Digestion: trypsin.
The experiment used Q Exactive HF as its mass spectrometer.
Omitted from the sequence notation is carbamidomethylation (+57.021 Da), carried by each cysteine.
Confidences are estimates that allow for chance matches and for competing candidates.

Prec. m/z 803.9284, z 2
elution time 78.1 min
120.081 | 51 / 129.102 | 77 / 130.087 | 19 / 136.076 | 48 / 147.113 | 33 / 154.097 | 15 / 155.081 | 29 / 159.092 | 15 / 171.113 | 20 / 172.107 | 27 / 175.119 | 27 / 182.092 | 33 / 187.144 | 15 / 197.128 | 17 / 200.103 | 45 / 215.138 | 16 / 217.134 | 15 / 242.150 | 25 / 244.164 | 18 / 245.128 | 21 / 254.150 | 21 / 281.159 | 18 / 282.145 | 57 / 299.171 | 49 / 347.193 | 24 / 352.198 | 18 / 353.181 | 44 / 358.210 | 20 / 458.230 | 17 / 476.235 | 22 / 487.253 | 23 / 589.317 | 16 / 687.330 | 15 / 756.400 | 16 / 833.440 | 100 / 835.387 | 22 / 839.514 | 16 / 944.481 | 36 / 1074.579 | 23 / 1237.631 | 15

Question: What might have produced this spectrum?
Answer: QAVAYLQPFLEAEK (confident, 99%)

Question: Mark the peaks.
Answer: imm. F = 120.081, y_1-H2O+ = 129.102, y_1-NH3+ = 130.087, imm. Y = 136.076, y_1+ = 147.113, internal AV = 171.113, a_2+ = 172.107, b_2-H2O+ = 182.092, b_2+ = 200.103, internal PF-CO = 217.134, internal LQ = 242.150, internal PF = 245.128, b_3-H2O+ = 281.159, b_3-NH3+ = 282.145, b_3+ = 299.171, y_3+ = 347.193, b_4-H2O+ = 352.198, b_4-NH3+ = 353.181, internal PFL = 358.210, y_4-H2O+ = 458.230, y_4+ = 476.235, internal PFLE = 487.253, y_5+ = 589.317, internal PFLEAE = 687.330, b_7-H2O+ = 756.400, y_7+ = 833.440, y_8-NH3+ = 944.481, y_9+ = 1074.579, y_10+ = 1237.631

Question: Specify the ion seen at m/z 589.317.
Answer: m/z 589.317 corresponds to y_5+, i.e. the last 5 residues (LEAEK), charge 1+.

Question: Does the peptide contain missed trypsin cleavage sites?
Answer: No, none.

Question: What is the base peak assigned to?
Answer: The identity of the m/z 833.440 peak is y_7+: the last 7 residues (PFLEAEK), charge 1+.